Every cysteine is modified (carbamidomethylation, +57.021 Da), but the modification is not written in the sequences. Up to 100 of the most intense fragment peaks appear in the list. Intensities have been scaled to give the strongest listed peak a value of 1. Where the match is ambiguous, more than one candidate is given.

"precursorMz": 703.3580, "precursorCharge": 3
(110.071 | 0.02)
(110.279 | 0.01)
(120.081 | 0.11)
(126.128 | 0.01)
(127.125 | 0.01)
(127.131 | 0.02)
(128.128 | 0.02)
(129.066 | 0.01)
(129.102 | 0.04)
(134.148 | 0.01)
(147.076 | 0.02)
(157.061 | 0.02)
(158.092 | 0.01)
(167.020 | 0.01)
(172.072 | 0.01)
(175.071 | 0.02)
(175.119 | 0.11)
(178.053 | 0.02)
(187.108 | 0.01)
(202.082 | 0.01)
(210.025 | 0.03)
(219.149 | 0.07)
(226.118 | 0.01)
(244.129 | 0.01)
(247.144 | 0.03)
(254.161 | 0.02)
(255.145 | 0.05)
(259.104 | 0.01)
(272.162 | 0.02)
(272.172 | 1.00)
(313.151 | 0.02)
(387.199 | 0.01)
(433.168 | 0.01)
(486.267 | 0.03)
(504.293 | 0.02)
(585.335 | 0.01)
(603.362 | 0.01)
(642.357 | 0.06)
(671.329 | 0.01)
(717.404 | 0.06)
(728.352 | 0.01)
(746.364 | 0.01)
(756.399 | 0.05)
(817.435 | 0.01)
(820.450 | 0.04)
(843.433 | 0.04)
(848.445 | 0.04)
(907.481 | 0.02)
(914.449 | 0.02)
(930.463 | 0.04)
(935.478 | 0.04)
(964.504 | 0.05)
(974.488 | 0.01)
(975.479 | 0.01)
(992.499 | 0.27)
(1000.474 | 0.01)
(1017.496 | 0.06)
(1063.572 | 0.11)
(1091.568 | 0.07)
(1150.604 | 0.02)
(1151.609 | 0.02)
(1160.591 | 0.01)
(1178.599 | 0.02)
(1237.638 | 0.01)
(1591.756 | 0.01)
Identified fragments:
  120.081 imm. F
  147.076 int SS-CO
  157.061 int SS-H2O
  158.092 y1-NH3+
  172.072 int NG
  175.071 int SS
  175.119 y1+
  187.108 int VS
  202.082 int SN
  219.149 a2+
  226.118 int SGV-H2O
  244.129 int SGV
  247.144 b2+
  254.161 y2-H2O+
  255.145 y2-NH3+
  259.104 int SNG
  272.172 y2+
  387.199 y3+
  486.267 y4+
  504.293 b4+
  585.335 y5+
  603.362 b5+
  642.357 y6+
  717.404 b6+
  756.399 y7+
  820.450 a7+
  843.433 y8+
  848.445 b7+
  907.481 a8+
  930.463 y9+
  935.478 b8+
  964.504 a9+
  974.488 b9-H2O+
  975.479 b9-NH3+
  992.499 b9+
  1000.474 y10-NH3+
  1017.496 y10+
  1063.572 a10+
  1091.568 b10+
  1150.604 a11+
  1151.609 a11+ isotope
  1160.591 b11-H2O+
  1178.599 b11+
Proposed sequence: FVTRVNMSGVSSSNGVVDPR
Posterior probability: 99%
Close rivals: -
Chemical formula: C88H146N28O30S
Calculated mass: 2107.0480 Da
Mass error: +2.0 ppm
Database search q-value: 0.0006
Precursor neutral mass: 2107.052 Da
Residues whose order the peaks leave open: F1-V2, T3-R4

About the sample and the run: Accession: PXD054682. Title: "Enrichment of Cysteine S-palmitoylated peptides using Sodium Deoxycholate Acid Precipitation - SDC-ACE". Species in the dataset: Acyrthosiphon pisum and Mus musculus. Conditions of this sample: material: tissue membrane protein fraction (pooled TMT mix of six tissues); tmt channels: kidney, heart, brain, liver, brown adipose tissue, white adipose tissue (2 replicates each), tissue mixture; extract: SDC-ACE enriched de-palmitoylated peptides; method: TMTpro labelling, high pH RP fractionation, Orbitrap Exploris 480, HCD; fraction: high pH fraction 01. The protease here was trypsin. For these spectra the fragmentation method was HCD.